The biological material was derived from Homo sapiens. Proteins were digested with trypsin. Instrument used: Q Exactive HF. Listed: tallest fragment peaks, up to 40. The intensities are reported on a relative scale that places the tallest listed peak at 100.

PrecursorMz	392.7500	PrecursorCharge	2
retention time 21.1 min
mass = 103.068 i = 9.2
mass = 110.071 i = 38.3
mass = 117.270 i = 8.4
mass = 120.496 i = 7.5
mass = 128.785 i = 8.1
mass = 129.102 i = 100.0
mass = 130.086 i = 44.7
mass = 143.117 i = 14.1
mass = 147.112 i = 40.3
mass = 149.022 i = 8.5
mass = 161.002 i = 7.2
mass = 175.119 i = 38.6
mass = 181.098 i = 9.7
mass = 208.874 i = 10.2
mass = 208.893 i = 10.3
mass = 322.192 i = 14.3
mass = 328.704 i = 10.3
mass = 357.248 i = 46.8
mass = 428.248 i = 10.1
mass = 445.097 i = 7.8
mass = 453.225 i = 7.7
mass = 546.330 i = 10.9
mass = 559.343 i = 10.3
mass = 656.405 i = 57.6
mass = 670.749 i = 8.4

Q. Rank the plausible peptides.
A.
1. KPTTPLK	95%

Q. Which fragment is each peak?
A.
y1	147.11
y3	357.25
y5	559.34
y6 2+	328.70
b4	428.25
y1-H2O	129.10
y1-NH3	130.09

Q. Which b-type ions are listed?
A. b4.